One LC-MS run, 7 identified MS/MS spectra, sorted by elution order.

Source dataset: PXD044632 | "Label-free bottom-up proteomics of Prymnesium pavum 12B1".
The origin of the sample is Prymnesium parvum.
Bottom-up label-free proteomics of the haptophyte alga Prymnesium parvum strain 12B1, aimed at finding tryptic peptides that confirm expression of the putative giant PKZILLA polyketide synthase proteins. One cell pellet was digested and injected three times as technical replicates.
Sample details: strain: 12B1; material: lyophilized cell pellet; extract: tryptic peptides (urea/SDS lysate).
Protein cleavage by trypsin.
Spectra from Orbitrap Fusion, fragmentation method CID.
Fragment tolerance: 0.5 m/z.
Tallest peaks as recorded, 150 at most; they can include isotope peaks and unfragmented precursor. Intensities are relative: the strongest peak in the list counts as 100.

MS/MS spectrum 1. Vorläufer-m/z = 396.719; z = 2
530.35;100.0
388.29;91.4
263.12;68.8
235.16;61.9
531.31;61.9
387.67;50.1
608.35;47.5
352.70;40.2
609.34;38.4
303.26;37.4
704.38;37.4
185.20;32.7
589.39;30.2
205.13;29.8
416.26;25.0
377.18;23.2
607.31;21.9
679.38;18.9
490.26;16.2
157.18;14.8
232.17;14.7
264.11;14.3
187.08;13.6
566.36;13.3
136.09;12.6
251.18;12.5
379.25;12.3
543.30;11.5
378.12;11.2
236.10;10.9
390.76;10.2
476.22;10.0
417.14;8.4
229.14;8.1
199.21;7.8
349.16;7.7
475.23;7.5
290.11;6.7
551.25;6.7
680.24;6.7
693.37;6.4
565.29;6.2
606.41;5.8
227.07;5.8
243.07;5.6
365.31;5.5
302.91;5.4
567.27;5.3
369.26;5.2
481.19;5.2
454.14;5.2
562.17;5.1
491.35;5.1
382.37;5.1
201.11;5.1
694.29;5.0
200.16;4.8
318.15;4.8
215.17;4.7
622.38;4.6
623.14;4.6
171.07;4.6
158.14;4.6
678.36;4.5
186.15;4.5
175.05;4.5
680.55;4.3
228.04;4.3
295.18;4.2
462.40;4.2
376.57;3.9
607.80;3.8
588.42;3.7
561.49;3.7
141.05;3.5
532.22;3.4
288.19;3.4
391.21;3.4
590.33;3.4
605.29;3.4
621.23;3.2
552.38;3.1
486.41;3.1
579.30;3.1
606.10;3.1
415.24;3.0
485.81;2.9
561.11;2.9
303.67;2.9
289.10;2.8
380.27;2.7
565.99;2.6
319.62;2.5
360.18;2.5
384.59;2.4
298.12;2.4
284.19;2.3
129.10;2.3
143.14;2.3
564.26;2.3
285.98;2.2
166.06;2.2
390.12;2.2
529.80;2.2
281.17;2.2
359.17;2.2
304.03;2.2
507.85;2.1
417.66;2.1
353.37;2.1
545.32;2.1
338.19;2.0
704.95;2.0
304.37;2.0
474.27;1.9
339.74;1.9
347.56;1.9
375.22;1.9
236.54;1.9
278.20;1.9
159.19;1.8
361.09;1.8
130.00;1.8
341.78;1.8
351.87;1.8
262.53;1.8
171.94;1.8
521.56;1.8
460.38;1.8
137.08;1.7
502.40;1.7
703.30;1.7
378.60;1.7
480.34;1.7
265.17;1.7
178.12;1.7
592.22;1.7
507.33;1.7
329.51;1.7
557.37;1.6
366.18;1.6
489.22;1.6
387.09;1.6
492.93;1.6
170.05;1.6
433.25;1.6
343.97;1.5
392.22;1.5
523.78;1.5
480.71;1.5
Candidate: VYNLAGR [near certain]
Peak labels:
y1	175.05
y2	232.17
y3	303.26
y4	416.26
y5	530.35
y6	693.37
b2	263.12
b3	377.18
b4	490.26
y1-H2O	157.18
b3-H2O	359.17
b3-NH3	360.18
b5-H2O	543.30
a2	235.16
a3	349.16
precursor-H2O++	387.67
imm. Y	136.09
y4 M+1	417.14
b4 M+1	491.35

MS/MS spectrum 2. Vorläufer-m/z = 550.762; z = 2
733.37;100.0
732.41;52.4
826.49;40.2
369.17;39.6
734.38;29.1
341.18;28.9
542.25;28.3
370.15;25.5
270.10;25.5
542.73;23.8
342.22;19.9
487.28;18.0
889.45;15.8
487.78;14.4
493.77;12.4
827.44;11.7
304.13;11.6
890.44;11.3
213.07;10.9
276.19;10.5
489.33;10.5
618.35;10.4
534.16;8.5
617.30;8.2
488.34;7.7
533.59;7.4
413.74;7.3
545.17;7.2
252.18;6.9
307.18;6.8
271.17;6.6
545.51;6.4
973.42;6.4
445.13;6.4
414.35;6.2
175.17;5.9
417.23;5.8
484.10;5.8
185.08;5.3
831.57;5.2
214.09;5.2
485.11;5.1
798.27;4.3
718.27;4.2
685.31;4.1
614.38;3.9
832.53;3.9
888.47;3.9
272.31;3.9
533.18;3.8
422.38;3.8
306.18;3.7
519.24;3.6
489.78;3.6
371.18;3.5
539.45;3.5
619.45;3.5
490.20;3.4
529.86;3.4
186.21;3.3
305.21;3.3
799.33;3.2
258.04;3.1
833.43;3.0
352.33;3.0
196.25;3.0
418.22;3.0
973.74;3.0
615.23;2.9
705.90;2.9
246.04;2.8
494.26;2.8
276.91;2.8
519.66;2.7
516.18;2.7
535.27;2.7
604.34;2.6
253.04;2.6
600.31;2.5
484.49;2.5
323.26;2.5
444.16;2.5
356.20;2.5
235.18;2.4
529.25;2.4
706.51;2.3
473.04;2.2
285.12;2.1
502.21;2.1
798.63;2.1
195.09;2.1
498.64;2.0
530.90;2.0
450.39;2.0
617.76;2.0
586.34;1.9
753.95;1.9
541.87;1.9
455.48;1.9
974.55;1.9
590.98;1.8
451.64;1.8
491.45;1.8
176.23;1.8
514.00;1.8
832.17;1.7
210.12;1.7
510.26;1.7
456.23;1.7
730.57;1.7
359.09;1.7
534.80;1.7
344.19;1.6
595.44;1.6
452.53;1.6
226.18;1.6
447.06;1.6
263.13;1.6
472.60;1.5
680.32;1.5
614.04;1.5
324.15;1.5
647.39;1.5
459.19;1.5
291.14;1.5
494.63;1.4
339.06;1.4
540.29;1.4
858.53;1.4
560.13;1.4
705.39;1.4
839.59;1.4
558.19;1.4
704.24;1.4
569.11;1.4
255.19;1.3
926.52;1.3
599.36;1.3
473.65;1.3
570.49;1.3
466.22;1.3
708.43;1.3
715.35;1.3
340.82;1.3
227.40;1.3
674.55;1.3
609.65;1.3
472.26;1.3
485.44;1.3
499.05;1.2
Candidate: DPGVDEAIER [near certain]
Peak labels:
y1	175.17
y2	304.13
y3	417.23
y5	617.30
y6	732.41
y8	888.47
b2	213.07
b3	270.10
b4	369.17
b5	484.10
y5-NH3	600.31
b2-H2O	195.09
b3-H2O	252.18
a2	185.08
a4	341.18
precursor-NH3++	542.73

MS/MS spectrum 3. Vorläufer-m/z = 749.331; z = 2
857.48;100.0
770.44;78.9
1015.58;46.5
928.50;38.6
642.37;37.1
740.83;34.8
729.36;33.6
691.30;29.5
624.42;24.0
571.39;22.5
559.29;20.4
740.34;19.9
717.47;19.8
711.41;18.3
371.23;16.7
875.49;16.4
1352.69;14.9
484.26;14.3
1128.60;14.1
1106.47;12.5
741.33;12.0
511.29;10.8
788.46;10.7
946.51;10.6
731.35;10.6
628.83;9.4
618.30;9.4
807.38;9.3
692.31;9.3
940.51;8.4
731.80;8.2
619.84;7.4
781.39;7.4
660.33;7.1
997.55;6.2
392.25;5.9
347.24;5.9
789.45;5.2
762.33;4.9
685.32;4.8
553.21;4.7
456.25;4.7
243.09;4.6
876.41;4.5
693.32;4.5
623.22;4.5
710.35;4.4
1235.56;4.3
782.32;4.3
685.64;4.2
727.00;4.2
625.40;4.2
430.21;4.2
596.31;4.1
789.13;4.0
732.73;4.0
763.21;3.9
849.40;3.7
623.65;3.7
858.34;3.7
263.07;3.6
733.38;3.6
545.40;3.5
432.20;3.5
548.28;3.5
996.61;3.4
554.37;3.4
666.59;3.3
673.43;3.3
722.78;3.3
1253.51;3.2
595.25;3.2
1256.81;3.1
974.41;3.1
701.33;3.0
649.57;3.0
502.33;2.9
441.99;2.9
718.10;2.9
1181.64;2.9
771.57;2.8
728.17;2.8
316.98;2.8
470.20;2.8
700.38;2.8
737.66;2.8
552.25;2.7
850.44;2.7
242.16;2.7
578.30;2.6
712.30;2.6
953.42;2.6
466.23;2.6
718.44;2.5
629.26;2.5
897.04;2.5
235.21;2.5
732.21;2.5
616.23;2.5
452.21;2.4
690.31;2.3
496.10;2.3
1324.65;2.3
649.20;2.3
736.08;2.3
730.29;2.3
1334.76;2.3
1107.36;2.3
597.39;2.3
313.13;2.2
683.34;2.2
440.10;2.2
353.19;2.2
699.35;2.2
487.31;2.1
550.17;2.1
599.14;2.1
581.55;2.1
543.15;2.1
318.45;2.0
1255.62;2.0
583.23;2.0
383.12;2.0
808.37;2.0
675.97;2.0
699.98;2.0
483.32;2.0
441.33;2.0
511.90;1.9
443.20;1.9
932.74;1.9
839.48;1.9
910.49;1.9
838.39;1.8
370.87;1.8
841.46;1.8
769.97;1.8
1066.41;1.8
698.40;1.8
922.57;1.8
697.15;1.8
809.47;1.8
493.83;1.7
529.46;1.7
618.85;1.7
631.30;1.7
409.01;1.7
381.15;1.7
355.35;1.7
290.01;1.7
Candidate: VYEC[+57.0215]ASAGDLDAAR [near certain]
Peak labels:
y4	432.20
y5	545.40
y6	660.33
y7	717.47
y8	788.46
y9	875.49
y10	946.51
y11	1106.47
y12	1235.56
y12++	618.30
b3	392.25
b4	552.25
b5	623.22
b6	710.35
b7	781.39
b8	838.39
b9	953.42
y6-H2O	642.37
y7-H2O	699.35
y8-H2O	770.44
y9-H2O	857.48
y10-H2O	928.50
a2	235.21
precursor-H2O++	740.34
y8-H2O M+1	771.57
b7 M+1	782.32
y9-H2O M+1	858.34
y9 M+1	876.41
y11 M+1	1107.36

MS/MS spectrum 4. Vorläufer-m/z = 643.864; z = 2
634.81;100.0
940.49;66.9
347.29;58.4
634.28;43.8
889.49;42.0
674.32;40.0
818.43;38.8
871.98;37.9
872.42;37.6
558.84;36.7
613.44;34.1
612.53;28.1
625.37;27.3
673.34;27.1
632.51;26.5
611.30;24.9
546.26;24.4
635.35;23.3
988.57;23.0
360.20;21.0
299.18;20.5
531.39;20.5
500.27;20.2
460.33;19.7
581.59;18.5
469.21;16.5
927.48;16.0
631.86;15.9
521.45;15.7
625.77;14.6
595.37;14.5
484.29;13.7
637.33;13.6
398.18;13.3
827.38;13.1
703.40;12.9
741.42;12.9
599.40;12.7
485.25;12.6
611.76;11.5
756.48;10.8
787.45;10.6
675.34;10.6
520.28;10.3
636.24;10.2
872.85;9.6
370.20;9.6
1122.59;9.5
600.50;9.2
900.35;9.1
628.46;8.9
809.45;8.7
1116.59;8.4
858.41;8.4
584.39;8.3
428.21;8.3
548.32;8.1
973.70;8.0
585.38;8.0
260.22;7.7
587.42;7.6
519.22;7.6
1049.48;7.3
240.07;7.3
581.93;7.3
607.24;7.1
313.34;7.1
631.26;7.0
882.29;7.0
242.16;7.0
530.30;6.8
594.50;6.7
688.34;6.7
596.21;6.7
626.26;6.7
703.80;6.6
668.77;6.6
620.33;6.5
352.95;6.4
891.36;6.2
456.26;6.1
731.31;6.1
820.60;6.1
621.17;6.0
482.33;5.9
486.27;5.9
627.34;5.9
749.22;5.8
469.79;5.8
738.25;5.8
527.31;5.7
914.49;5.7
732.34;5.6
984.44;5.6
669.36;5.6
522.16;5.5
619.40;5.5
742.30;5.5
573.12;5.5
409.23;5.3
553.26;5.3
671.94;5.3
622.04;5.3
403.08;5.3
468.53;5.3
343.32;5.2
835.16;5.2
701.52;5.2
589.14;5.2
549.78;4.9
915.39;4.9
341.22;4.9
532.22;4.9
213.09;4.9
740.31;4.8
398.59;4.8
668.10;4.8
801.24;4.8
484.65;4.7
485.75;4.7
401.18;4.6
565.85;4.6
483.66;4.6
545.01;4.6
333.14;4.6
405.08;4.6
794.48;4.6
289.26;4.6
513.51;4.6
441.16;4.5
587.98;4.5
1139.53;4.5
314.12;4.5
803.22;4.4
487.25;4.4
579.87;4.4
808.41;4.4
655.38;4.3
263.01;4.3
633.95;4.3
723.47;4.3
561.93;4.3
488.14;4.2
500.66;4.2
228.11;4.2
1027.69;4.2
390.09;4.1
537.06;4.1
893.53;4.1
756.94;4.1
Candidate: AVQVADATAISIK [near certain]
Peak labels:
y2	260.22
y3	347.29
y4	460.33
y5	531.39
y6	632.51
y7	703.40
y8	818.43
y9	889.49
y10	988.57
y11	1116.59
y11++	558.84
b3	299.18
b4	398.18
b5	469.21
b6	584.39
b7	655.38
b8	756.48
b9	827.38
b10	940.49
y2-H2O	242.16
b7-H2O	637.33
b9-H2O	809.45
b12-H2O	1122.59
a4	370.20
precursor-H2O++	634.81
y5 M+1	532.22

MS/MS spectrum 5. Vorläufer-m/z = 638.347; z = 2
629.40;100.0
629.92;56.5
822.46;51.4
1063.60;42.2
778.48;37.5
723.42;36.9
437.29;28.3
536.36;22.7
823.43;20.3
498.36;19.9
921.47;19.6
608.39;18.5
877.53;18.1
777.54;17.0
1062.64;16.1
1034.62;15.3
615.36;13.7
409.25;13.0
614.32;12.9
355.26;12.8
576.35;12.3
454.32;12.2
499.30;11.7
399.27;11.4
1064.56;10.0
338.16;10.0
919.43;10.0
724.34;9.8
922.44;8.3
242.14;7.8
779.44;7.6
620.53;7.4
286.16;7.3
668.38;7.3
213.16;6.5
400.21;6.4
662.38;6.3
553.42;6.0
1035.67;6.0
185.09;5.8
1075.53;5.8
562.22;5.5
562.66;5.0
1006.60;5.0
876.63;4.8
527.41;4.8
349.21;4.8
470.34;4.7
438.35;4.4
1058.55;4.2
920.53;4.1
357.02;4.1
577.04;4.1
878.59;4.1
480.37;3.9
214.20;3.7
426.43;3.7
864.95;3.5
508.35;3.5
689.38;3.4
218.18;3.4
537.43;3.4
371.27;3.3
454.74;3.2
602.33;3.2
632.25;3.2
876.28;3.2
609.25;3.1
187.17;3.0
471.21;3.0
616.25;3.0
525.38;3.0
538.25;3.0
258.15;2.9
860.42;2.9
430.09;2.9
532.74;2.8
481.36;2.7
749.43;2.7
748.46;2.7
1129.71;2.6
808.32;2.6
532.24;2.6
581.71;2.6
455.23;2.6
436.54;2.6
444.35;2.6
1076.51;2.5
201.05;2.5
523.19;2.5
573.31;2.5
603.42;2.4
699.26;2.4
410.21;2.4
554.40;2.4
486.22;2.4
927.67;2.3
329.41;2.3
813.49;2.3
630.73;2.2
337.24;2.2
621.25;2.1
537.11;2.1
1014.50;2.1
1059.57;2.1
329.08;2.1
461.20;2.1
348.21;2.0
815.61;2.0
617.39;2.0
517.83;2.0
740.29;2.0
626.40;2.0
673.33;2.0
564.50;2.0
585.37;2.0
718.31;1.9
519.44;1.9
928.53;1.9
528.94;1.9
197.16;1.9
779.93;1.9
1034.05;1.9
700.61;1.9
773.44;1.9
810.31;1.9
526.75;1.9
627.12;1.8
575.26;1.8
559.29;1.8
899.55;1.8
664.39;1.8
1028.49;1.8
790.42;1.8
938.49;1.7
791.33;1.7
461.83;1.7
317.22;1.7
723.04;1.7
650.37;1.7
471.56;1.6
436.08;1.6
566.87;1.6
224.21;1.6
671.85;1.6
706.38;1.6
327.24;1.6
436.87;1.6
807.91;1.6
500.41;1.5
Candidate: QLLVVDPYGSGK [near certain]
Peak labels:
y4	348.21
y6	608.39
y7	723.42
y8	822.46
y9	921.47
y10	1034.62
b2	242.14
b3	355.26
b4	454.32
b5	553.42
b6	668.38
y2-NH3	187.17
b3-H2O	337.24
b3-NH3	338.16
b4-NH3	437.29
b5-NH3	536.36
b7-NH3	748.46
a4	426.43
a5	525.38
precursor-H2O++	629.40
b4-NH3 M+1	438.35
b5 M+1	554.40
y6 M+1	609.25
y7 M+1	724.34
y8 M+1	823.43
y9 M+1	922.44
y10 M+1	1035.67

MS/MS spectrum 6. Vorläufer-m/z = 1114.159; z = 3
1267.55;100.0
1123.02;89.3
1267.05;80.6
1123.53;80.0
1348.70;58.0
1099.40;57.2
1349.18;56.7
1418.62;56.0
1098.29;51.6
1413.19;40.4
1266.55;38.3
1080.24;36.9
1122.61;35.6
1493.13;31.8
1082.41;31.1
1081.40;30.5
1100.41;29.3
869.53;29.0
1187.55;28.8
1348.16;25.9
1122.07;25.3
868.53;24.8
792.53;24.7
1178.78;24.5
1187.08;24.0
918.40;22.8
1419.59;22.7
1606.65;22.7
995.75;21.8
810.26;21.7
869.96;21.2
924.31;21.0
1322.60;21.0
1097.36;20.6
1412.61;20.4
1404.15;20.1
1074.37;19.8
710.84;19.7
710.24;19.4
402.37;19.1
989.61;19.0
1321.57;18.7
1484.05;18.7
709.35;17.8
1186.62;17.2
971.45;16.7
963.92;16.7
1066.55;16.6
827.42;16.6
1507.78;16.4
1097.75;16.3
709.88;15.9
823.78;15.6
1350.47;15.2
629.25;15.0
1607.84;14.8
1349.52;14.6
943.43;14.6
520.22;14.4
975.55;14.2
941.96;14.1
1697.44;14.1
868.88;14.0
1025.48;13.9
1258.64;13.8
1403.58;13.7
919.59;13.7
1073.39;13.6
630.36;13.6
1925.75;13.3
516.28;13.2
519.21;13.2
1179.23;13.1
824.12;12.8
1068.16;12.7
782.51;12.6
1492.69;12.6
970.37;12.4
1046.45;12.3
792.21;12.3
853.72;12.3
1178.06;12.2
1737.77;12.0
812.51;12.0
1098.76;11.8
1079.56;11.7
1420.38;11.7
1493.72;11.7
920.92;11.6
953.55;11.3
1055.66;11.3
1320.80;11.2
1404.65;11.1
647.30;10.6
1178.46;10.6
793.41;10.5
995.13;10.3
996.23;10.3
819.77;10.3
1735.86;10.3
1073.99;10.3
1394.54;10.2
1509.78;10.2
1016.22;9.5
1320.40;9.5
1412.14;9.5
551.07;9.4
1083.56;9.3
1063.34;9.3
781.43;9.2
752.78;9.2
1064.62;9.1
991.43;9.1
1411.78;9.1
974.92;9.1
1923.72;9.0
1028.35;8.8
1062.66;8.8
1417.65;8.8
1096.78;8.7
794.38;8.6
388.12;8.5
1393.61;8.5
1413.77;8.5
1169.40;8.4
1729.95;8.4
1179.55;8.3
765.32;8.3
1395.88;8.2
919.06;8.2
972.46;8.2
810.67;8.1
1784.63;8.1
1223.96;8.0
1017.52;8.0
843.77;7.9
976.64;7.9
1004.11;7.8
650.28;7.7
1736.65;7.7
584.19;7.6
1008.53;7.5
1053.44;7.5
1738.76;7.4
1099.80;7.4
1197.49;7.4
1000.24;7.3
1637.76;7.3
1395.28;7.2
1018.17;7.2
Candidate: GSDVC[+57.0215]QYC[+57.0215]QPPTIVGC[+57.0215]TPPGKDMFENPTGK [near certain]
Peak labels:
y4	402.37
y5	516.28
y7	792.53
y10++	584.19
y12	1320.80
y13	1417.65
y16	1735.86
y16++	868.53
y18+++	650.28
y21++	1122.07
y23++	1266.55
y25++	1411.78
b5	519.21
b6	647.30
b7	810.26
b8	970.37
b9	1098.29
b12	1393.61
b17	1923.72
b24++	1348.70
b25++	1413.19
b6-H2O	629.25
b10-NH3	1178.46
y7 M+1	793.41

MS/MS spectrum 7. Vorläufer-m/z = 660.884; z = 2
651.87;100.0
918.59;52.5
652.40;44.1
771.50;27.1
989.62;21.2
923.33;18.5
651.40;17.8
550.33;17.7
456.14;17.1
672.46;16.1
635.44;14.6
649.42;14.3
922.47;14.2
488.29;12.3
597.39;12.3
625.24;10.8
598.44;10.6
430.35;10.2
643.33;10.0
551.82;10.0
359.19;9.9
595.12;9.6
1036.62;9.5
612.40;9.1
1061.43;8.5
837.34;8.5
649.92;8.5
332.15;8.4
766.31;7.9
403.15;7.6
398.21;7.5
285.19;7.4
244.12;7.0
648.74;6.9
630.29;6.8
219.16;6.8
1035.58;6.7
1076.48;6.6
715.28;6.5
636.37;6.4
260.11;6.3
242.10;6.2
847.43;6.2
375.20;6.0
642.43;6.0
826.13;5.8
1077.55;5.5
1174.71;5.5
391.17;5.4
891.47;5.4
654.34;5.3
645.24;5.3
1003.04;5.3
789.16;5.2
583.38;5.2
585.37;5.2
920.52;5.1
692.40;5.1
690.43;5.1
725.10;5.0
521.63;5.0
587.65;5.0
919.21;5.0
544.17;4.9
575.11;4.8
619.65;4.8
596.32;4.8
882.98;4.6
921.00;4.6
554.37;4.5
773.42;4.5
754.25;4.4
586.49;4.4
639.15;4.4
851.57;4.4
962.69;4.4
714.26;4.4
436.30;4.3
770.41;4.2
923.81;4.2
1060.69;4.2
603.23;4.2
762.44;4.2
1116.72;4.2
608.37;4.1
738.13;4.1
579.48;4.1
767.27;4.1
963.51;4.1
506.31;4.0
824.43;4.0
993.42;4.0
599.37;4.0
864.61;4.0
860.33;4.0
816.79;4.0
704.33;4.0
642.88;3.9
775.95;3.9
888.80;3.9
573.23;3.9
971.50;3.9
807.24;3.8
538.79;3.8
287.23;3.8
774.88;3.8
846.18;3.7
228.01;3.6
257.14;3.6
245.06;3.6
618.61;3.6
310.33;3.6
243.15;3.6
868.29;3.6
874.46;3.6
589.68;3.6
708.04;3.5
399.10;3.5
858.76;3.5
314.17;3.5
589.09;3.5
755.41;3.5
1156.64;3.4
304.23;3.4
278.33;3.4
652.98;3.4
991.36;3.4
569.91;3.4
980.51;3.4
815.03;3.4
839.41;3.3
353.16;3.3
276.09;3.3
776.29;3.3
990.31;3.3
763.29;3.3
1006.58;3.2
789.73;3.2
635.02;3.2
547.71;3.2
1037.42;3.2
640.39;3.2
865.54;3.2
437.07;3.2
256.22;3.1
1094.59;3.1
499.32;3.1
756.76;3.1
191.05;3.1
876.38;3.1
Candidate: FALAFVNQAVLK [near certain]
Peak labels:
y3	359.19
y4	430.35
y6	672.46
y7	771.50
y8	918.59
y9	989.62
y10++	551.82
b2	219.16
b3	332.15
b5	550.33
b6	649.42
b8	891.47
b11	1174.71
b8-NH3	874.46
a3	304.23
precursor-H2O++	651.87